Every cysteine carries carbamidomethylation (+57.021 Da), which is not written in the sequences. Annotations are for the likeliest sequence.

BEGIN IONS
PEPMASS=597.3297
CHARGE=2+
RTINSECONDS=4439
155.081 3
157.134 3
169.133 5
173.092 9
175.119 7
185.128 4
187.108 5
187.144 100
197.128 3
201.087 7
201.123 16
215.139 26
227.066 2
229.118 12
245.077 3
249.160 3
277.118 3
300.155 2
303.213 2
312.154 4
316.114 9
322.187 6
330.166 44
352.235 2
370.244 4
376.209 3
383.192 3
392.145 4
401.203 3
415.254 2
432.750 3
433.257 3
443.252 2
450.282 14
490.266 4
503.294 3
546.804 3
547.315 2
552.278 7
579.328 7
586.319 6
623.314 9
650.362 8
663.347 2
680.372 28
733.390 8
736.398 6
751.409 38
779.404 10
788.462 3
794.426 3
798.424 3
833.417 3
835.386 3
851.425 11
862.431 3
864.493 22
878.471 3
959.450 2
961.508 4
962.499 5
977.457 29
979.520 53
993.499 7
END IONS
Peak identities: 155.081 int AT-H2O, 157.134 int LA-CO, 173.092 int AT, 185.128 int LA, 187.144 a2, 197.128 b2-H2O, 201.123 int LD-CO, 215.139 b2, 229.118 int LD, 277.118 int EF, 300.155 int DLA, 303.213 y2, 312.154 b3-H2O, 330.166 b3, 376.209 y6^2, 401.203 int DLAT, 415.254 a4, 432.750 y7^2, 433.257 y3-NH3, 443.252 b4, 450.282 y3, 490.266 y8^2, 546.804 y9^2, 579.328 y4, 663.347 y5-NH3, 680.372 y5, 751.409 y6, 864.493 y7, 961.508 y8-H2O, 962.499 y8-NH3, 979.520 y8
Best match: TLDLATEFRK (confidence 0.99)
PTMs: none | Formula: C53H88N14O17 | Calculated monoisotopic mass: 1192.6452 Da | Precursor mass error: -0.3 ppm | Explained intensity: 69% | Bond coverage: 8 of 9 | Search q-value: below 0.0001 | Protein match: Tryptophan synthase alpha chain (trpA, Q5LV87) | Protein's organism: Ruegeria pomeroyi
Probably co-isolated: AEDVEFSLQR (2+), giving 175.119 y1, 201.087 b2, 316.114 b3, 503.294 y4, 650.362 y5, 779.404 y6, 878.471 y7, 993.499 y8

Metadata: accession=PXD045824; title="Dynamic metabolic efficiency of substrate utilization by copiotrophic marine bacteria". Species in the dataset: Alteromonas macleodii and Ruegeria pomeroyi DSS-3. Conditions of this sample: strain: DSS-3; material: cells; medium: glucose + acetate. Enzymatic digestion was performed using trypsin. The spectra were recorded on Orbitrap Fusion.